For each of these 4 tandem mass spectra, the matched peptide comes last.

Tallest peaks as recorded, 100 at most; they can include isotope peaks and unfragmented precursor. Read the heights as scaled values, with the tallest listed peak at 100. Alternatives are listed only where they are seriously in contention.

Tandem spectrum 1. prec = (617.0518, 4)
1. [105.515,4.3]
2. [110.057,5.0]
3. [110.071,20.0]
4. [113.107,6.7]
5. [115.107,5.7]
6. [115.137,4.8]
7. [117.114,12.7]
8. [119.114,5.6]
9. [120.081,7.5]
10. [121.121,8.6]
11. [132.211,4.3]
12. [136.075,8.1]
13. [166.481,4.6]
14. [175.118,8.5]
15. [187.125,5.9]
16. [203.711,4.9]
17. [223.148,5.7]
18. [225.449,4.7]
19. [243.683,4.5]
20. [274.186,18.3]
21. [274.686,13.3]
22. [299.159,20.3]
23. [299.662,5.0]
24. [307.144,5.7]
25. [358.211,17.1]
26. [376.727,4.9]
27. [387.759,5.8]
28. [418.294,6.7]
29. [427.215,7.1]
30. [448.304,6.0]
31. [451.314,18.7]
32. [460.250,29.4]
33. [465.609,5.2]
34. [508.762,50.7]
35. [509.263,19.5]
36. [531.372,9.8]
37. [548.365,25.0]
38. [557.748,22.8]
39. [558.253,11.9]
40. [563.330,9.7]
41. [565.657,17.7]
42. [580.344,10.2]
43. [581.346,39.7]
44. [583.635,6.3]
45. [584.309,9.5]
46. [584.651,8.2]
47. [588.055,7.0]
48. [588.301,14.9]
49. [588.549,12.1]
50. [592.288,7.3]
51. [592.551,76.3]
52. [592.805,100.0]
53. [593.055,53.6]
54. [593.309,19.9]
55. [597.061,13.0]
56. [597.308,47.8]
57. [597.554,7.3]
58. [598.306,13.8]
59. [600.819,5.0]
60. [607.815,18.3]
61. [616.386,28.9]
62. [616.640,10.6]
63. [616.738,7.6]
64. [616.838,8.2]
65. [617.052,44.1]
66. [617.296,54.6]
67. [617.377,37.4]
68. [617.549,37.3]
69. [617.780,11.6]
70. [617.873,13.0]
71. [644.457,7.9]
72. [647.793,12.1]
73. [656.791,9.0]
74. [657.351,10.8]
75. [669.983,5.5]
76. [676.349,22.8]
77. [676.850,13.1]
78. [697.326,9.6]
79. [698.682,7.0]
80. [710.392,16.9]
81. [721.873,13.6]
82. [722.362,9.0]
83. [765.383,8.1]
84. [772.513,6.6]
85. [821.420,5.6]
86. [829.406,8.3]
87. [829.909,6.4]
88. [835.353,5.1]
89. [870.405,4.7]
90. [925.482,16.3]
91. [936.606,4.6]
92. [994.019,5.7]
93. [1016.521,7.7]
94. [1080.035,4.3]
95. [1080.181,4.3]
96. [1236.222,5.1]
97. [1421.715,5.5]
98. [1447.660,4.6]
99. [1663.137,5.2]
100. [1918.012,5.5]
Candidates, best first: {"[+304.2054]-RNAS[+79.9663]WDPTVESQLHGEVR": "99%"}
Monoisotopic mass: 2464.1803 Da
Error: -0.9 ppm
Protein match: Uncharacterized protein (PHATRDRAFT_45225, B7FWW8)
Species: Phaeodactylum tricornutum
Identified fragments: 110.071 imm. H; 113.107 tag reporter; 115.107 tag reporter; 117.114 tag reporter; 119.114 tag reporter; 121.121 tag reporter; 175.118 y1; 274.186 y2; 299.159 y5(2+); 299.662 y5(2+) isotope; 358.211 b4-98(2+); 427.215 internal-PTVE; 460.250 y4; 508.762 b6-98(2+); 509.263 b6-98(2+) isotope; 557.748 b6(2+); 558.253 b6(2+) isotope; 592.551 p-98(4+); 592.805 p-98(4+) isotope; 593.055 p-98(4+) 2nd isotope; 593.309 p-98(4+) 3rd isotope; 597.308 y5; 598.306 y5 isotope; 607.815 b8-98(2+); 617.052 p(4+); 647.793 b8-18(2+); 657.351 b9-98(2+); 676.349 y12(2+); 676.850 y12(2+) isotope; 697.326 b9-18(2+); 710.392 y6; 721.873 b10-98(2+); 765.383 b11-98(2+); 821.420 y7-17; 829.406 b12-98(2+); 829.909 b12-98(2+) isotope; 925.482 y8; 1016.521 b6-98

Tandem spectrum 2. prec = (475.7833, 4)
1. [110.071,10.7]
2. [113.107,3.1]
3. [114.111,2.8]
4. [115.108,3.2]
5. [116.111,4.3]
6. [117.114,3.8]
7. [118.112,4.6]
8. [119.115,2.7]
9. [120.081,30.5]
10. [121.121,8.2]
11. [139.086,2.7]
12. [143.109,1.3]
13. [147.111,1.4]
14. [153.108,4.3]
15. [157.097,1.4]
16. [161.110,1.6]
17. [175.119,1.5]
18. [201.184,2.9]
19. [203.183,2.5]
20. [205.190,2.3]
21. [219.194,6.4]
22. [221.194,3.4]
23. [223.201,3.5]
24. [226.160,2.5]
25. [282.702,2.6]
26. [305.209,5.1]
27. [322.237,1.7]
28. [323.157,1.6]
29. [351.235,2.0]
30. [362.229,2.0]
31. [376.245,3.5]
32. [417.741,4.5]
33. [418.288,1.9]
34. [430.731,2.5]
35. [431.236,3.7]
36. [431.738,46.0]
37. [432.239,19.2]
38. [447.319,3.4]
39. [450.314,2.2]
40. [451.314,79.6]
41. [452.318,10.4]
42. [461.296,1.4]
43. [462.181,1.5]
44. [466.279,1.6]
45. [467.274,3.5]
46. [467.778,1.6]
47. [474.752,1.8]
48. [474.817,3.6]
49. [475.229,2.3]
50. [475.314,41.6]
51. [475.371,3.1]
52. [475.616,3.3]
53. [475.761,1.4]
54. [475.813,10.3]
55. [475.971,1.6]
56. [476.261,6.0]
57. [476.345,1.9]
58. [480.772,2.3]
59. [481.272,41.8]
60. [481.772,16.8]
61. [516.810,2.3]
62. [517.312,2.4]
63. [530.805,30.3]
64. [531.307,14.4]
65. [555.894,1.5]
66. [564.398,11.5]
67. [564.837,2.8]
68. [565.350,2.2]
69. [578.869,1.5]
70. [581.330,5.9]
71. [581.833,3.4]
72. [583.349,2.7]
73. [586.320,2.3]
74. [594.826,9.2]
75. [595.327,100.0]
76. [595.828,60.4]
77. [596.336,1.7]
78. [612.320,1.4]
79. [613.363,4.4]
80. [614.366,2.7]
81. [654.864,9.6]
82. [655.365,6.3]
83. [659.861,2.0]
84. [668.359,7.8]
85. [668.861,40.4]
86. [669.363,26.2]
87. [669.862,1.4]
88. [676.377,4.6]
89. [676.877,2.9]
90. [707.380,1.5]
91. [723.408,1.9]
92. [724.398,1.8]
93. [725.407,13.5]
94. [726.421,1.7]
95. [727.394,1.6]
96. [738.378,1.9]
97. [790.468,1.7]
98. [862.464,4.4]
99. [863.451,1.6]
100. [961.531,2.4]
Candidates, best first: {"[+304.2054]-ATTFHVVEFIK[+304.2054]": "99%"}
Monoisotopic mass: 1899.1079 Da
Error: -2.0 ppm
Protein match: Uncharacterized protein (PHATRDRAFT_48315, B7G6Q2)
Species: Phaeodactylum tricornutum
Identified fragments: 110.071 imm. H; 113.107 tag reporter; 114.111 tag reporter; 115.108 tag reporter; 116.111 tag reporter; 117.114 tag reporter; 118.112 tag reporter; 119.115 tag reporter; 121.121 tag reporter; 226.160 y1(2+); 282.702 y2(2+); 305.209 intact tag; 376.245 b1; 431.738 b5(2+); 432.239 b5(2+) isotope; 451.314 y1; 452.318 y1 isotope; 481.272 b6(2+); 481.772 b6(2+) isotope; 530.805 b7(2+); 531.307 b7(2+) isotope; 564.398 y2; 586.320 b8-18(2+); 595.327 b8(2+); 595.828 b8(2+) isotope; 659.861 b9-18(2+); 668.861 b9(2+); 669.363 b9(2+) isotope; 669.862 b9(2+) 2nd isotope; 725.407 b4; 862.464 b5; 961.531 b6

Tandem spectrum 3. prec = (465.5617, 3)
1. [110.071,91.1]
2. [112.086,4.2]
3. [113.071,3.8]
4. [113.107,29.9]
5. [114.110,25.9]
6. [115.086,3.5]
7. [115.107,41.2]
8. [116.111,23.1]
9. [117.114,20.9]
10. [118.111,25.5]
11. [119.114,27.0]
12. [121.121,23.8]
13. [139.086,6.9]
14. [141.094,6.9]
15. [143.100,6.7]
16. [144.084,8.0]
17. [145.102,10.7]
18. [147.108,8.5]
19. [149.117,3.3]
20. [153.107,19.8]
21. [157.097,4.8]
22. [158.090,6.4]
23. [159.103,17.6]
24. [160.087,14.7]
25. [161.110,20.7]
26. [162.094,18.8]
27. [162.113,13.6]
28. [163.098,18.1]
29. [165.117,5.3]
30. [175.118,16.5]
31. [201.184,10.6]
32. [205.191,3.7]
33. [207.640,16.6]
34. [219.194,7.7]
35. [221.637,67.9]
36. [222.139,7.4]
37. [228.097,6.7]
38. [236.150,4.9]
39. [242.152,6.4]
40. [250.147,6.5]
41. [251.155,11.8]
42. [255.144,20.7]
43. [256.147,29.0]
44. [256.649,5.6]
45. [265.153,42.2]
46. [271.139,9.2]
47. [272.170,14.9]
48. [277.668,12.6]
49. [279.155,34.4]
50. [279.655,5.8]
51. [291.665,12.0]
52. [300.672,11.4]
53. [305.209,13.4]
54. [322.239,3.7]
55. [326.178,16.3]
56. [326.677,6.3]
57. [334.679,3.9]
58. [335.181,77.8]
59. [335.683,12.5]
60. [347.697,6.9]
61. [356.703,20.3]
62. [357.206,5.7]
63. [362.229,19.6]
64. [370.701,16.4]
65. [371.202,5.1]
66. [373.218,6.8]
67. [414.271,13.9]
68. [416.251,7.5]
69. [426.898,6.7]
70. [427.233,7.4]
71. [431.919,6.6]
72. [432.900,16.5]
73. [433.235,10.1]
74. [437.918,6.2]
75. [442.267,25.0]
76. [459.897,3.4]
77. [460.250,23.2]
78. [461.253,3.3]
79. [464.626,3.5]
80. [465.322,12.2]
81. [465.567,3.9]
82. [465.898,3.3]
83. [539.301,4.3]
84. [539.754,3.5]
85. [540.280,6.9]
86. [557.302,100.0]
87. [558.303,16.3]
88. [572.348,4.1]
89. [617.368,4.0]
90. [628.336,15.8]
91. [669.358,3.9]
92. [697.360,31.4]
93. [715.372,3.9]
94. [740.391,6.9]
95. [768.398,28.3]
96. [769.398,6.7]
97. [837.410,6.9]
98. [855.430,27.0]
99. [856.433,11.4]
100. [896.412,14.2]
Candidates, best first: {"[+304.2054]-HSAS[+79.9663]APSTPR": "98%"}
Monoisotopic mass: 1393.6658 Da
Error: -1.8 ppm
Protein match: PDZ domain-containing protein (PHATRDRAFT_48002, B7G5M6)
Species: Phaeodactylum tricornutum
Identified fragments: 110.071 imm. H; 112.086 imm. R-17; 113.107 tag reporter; 114.110 tag reporter; 115.107 tag reporter; 116.111 tag reporter; 117.114 tag reporter; 118.111 tag reporter; 119.114 tag reporter; 121.121 tag reporter; 158.090 y1-17; 175.118 y1; 221.637 b1(2+); 222.139 b1(2+) isotope; 255.144 y2-17; 256.147 b2-18(2+); 256.649 b2-18(2+) isotope; 265.153 b2(2+); 272.170 y2; 279.155 y5(2+); 279.655 y5(2+) isotope; 291.665 b3-18(2+); 300.672 b3(2+); 305.209 intact tag; 335.181 b4-98(2+); 335.683 b4-98(2+) isotope; 370.701 b5-98(2+); 371.202 b5-98(2+) isotope; 373.218 y3; 414.271 a1; 432.900 p-98(3+); 433.235 p-98(3+) isotope; 442.267 b1; 460.250 y4; 461.253 y4 isotope; 540.280 y5-17; 557.302 y5; 558.303 y5 isotope; 572.348 a3; 628.336 y6; 669.358 b4-98; 697.360 y7-98; 740.391 b5-98; 768.398 y8-98; 769.398 y8-98 isotope; 855.430 y9-98; 856.433 y9-98 isotope

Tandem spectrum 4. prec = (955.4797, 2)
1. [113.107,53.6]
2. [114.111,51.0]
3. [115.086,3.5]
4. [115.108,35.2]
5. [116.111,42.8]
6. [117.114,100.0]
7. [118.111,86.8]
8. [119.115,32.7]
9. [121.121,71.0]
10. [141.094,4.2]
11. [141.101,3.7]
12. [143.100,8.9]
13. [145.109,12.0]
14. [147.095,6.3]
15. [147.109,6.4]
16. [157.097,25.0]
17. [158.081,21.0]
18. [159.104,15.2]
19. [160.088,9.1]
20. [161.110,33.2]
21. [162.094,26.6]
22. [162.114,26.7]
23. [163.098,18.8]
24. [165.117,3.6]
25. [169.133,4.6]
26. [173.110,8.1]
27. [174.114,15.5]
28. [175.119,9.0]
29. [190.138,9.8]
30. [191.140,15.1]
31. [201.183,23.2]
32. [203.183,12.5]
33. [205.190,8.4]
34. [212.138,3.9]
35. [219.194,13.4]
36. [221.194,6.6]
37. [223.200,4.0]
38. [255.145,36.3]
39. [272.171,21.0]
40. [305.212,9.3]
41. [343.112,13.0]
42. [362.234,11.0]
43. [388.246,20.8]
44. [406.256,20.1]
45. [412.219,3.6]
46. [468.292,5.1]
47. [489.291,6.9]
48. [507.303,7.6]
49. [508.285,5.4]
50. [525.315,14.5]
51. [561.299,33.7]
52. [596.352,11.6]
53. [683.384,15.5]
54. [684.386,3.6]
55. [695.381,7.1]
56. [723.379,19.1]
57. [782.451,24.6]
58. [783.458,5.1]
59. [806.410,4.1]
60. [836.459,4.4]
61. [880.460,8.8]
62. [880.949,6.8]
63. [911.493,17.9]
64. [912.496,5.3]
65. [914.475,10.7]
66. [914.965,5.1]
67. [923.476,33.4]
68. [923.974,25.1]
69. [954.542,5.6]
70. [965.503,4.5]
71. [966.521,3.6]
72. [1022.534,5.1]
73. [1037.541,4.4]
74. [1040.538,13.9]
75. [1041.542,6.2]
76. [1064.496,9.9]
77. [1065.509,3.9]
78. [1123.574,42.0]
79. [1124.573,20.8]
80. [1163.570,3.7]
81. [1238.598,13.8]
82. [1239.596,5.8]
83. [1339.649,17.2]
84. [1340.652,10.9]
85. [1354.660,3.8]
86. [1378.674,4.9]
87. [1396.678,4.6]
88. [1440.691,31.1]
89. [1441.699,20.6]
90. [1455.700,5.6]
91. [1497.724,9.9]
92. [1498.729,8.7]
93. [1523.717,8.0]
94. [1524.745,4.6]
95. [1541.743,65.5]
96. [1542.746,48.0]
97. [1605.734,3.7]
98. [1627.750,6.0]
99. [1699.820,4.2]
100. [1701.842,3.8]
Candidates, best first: {"[+304.2054]-TTTDM[+15.9949]EEVSAGPVPR": "99%"}
Monoisotopic mass: 1908.9406 Da
Error: +2.2 ppm
Protein match: ubiquitinyl hydrolase 1 (PHATRDRAFT_21982, B7G568)
Species: Phaeodactylum tricornutum
Identified fragments: 113.107 tag reporter; 114.111 tag reporter; 115.108 tag reporter; 116.111 tag reporter; 117.114 tag reporter; 118.111 tag reporter; 119.115 tag reporter; 121.121 tag reporter; 255.145 y2-17; 272.171 y2; 305.212 intact tag; 406.256 b1; 468.292 y4; 489.291 b2-18; 507.303 b2; 508.285 y5-17; 525.315 y5; 596.352 y6; 683.384 y7; 684.386 y7 isotope; 723.379 b4; 782.451 y8; 783.458 y8 isotope; 911.493 y9; 912.496 y9 isotope; 923.476 p-64(2+); 923.974 p-64(2+) isotope; 1022.534 y10-18; 1040.538 y10; 1041.542 y10 isotope; 1064.496 b7-64; 1123.574 y11-64; 1124.573 y11-64 isotope; 1163.570 b8-64; 1238.598 y12-64; 1239.596 y12-64 isotope; 1339.649 y13-64; 1340.652 y13-64 isotope; 1440.691 y14-64; 1441.699 y14-64 isotope

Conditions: Organism(s): Phaeodactylum tricornutum. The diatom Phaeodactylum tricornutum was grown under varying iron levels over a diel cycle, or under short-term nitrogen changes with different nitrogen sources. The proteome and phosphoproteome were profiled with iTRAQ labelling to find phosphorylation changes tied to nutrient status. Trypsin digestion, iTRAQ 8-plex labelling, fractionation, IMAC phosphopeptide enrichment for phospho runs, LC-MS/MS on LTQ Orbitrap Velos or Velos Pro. Proteins were subjected to digestion with trypsin. The experiment used LTQ Orbitrap Velos as its mass spectrometer.